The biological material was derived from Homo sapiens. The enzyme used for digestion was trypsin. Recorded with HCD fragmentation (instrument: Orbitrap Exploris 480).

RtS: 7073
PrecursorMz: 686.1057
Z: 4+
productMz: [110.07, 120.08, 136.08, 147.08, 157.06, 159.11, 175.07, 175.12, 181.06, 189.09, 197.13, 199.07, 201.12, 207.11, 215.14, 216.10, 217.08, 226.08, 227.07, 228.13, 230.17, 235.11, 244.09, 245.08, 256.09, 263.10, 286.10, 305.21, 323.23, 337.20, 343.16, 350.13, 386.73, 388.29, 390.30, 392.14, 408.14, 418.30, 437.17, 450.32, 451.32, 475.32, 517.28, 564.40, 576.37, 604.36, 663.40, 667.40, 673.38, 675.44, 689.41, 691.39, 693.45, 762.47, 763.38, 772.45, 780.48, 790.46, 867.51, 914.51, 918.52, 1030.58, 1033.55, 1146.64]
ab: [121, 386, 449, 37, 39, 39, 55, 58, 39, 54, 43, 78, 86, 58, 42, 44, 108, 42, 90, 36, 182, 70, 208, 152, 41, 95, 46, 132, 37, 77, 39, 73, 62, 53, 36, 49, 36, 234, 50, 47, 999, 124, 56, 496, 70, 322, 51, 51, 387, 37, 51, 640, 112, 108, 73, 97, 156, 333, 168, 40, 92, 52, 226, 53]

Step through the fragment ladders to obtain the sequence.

Precursor: m/z 686.1057; charge: 4+; neutral mass: 2740.394 Da.

y fragments, read from the C-terminus, starting with one water and one proton (19.018):
y1 451.32: +432.30 = K(+304.21)
y2 564.40: +113.08 = L/I
y3 693.45: +129.05 = E
y4 780.48: +87.03 = S
y5 867.51: +87.03 = S
y6 1030.58: +163.07 = Y
MH+ - last y ion: 1710.82 = unidentified residues

b ions read from the N-terminal end; the starting point is a proton (1.007):
b1 418.30: +417.29 = L/I with the terminal +304.21
b2 475.32: +57.02 = G
b3 604.36: +129.04 = E
b4 691.39: +87.03 = S
b5 790.46: +99.07 = V
b6 918.52: +128.06 = Q
b7 1033.55: +115.03 = D
b8 1146.64: +113.09 = L/I

b 1146.64 plus y 1030.58 differs from the neutral mass plus two protons by 565.19 = unidentified residues

Partial sequence: [+304.2071]-LGESVQDL[565.19]YSSELK[+304.2071]. I and L are not distinguished.

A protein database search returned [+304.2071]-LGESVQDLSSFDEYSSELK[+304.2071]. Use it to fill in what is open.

Gap 565.19 -> SSFDE (565.202)
Its calculated mass is 2740.394 Da, and the precursor gives 2740.394.

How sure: 0.99
Fragment assignments: 120.08 immonium F | 136.08 immonium Y | 147.08 internal SS-28 | 157.06 internal SS-18 | 175.07 internal SS | 189.09 internal ES-28 | 199.07 internal ES-18 | 201.12 internal LS | 207.11 internal SF-28 | 216.10 internal QD-28 | 217.08 internal ES | 227.07 internal DE-18 | 228.13 internal VQ | 235.11 internal SF | 244.09 internal QD | 245.08 internal DE | 263.10 internal FD | 305.21 whole tag | 343.16 internal VQD | 350.13 internal SFD | 390.30 a1 | 392.14 internal FDE | 408.14 internal DEY | 418.30 b1 | 437.17 internal SSFD | 451.32 y1 | 475.32 b2 | 564.40 y2 | 576.37 a3 | 604.36 b3 | 663.40 a4 | 673.38 b4-18 | 675.44 y3-18 | 691.39 b4 | 693.45 y3 | 762.47 y4-18 | 772.45 b5-18 | 780.48 y4 | 790.46 b5 | 867.51 y5 | 918.52 b6 | 1030.58 y6 | 1033.55 b7 | 1146.64 b8